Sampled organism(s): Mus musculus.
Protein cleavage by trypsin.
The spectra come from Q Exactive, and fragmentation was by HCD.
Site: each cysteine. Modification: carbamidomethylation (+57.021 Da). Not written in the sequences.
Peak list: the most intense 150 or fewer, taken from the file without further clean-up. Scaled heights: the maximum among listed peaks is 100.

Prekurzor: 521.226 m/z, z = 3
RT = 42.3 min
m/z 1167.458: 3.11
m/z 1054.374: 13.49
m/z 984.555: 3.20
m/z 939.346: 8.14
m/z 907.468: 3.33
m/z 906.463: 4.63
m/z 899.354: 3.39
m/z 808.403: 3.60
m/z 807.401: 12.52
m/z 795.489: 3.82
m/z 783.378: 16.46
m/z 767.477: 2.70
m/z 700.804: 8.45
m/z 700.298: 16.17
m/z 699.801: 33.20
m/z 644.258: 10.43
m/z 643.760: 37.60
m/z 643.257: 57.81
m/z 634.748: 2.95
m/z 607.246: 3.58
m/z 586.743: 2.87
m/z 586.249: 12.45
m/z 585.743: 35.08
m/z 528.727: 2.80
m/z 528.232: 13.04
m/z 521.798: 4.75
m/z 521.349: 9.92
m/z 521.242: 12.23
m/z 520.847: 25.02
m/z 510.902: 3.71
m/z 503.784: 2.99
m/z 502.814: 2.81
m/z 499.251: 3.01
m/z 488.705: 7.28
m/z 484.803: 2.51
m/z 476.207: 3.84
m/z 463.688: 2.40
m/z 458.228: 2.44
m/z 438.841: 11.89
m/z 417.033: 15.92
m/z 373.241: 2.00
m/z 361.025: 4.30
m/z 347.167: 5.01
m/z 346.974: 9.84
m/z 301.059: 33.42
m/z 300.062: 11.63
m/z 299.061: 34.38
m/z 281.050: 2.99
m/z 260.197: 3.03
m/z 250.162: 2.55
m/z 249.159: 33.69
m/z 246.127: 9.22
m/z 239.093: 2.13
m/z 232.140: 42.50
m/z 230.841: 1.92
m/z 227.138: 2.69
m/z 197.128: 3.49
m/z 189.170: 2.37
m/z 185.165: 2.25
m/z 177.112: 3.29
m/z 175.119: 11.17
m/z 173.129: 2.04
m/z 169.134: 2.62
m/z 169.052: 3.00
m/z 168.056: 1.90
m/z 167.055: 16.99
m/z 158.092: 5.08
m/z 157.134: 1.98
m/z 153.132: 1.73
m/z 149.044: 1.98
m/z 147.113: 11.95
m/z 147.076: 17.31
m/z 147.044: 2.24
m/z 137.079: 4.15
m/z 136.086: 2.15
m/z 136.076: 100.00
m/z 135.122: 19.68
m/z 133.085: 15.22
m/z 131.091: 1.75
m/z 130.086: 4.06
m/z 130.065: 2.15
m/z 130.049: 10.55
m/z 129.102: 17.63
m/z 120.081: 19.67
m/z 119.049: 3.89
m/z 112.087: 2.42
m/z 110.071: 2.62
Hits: {"YLDDRYEMEDGR": 0.99}
Modifications: none | Formula: C65H96N18O25S | Calculated monoisotopic mass: 1560.6515 Da | Intensity explained: 48% | Bonds covered: 10 of 11 | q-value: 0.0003 | Protein: Adenylate cyclase type 9 (Adcy9, P51830) | Location: 538-549
Matched peaks: imm. R-NH3 (112.087), imm. Y (136.076), imm. Y isotope (137.079), y1-NH3 (158.092), y1 (175.119), y2 (232.140), a2 (249.159), a2 isotope (250.162), y3 (347.167), y4 (476.207), y8++ (528.232), y9++ (585.743), y9++ isotope (586.249), y5 (607.246), y10-NH3++ (634.748), y10++ (643.257), y10++ isotope (643.760), y10++ 2nd isotope (644.258), y11++ (699.801), y11++ isotope (700.298), y11++ 2nd isotope (700.804), y7 (899.354)